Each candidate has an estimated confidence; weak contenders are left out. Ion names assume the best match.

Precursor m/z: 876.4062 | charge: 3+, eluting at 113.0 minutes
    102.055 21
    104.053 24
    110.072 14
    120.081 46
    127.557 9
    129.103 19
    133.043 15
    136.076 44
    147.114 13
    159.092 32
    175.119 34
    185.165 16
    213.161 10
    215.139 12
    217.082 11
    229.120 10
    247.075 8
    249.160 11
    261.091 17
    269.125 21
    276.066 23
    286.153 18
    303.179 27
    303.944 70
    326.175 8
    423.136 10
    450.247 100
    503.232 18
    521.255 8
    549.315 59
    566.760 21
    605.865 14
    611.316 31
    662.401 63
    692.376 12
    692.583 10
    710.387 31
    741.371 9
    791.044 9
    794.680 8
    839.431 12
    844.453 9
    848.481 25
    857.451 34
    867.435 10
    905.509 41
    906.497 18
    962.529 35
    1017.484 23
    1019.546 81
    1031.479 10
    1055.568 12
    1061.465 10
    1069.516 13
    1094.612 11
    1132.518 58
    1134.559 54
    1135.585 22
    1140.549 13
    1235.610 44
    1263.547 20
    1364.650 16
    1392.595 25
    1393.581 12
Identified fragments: y3 (450.247); y9 (1019.546); y5 (662.401); y4 (549.315); b9 (1132.518); y10 (1134.559); immonium F (120.081); y11 (1235.610); y7 (905.509); y8 (962.529); b7 (857.451); y1 (175.119); immonium W (159.092); b5 (611.316); b6 (710.387); y2 (303.179); b11 (1392.595); y6 (848.481); immonium M (104.053); internal C[Carbamidomethyl]D (276.066); b8 (1017.484); b9 2+ (566.760); b2-NH3 (269.125); a1 (102.055); b10 (1263.547); b2 (286.153); internal ME (261.091); internal LV-CO (185.165); y12 (1364.650); immonium C(cam) (133.043); b7-H2O (839.431); b6-H2O (692.376); internal TD (217.082); internal FC[Carbamidomethyl]D (423.136); internal LD (229.120); internal LV (213.161); internal DM (247.075)
First choice: ERPLDVFC[Carbamidomethyl]DMETDGGGWLVFQR - high, 99%
Modifications: carbamidomethylation on C8 | Backbone bonds with an ion: 18 of 21 | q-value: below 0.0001 | Measured neutral mass: 2626.197 Da | Order taken from the database: E1-R2, P3-D5

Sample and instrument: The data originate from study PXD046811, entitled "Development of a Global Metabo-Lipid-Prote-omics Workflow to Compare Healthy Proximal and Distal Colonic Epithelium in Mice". Species of origin: Mus musculus. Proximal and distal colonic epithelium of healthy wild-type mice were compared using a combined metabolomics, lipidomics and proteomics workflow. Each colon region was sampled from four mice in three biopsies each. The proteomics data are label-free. Conditions of this sample: genotype: wild type; health: healthy. Digestion was done with trypsin. Acquired on Q Exactive HF-X with HCD.